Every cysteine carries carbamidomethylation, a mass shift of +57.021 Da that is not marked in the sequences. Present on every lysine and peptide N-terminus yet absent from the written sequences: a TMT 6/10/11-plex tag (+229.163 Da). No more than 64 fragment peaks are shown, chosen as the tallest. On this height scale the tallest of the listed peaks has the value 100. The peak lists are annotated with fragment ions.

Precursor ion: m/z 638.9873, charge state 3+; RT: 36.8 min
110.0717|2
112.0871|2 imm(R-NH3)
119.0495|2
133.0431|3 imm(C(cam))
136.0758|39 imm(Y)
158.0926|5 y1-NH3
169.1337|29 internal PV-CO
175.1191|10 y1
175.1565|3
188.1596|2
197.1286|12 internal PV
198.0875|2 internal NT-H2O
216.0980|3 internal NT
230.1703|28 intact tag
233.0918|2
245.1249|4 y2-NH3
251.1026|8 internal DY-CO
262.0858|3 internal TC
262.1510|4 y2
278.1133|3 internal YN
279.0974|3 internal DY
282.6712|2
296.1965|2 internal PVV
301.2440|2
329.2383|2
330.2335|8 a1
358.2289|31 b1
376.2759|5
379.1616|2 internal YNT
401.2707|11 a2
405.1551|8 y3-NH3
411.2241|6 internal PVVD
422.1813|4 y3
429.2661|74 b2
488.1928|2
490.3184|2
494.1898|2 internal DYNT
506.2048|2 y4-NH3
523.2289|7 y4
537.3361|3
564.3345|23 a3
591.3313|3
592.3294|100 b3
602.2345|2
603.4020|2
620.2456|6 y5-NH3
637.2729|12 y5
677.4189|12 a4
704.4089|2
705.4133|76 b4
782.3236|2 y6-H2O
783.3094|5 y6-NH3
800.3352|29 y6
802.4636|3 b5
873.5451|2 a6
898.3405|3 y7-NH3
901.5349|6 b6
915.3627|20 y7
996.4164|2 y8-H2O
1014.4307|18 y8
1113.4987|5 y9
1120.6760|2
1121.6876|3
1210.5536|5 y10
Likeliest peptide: QAYLPVVDYNTCSR
Conf.: very strong
Modified residues: only the fixed ones
Molecular formula: C81[13C]4H132N21[15N]O26S
Calculated monoisotopic mass: 1913.9508 Da
Matched intensity: 94%
Cleavages seen: 13 of 13
From protein: pancreatic elastase (cela1.6, Q6AZC0)
Position in protein: 176-189

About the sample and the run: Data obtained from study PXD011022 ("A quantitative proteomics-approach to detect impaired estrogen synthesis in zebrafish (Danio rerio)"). This one is from Danio rerio. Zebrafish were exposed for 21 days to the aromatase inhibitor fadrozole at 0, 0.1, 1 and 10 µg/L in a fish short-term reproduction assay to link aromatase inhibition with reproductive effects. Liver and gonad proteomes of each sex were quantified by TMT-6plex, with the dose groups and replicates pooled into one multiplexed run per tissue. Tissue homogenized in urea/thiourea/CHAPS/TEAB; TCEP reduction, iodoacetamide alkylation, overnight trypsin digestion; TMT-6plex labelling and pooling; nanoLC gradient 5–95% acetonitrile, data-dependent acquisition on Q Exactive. Conditions of this sample: material: testis; time: 21 days exposure. The proteins were cleaved with trypsin. The peptides were measured on Q Exactive.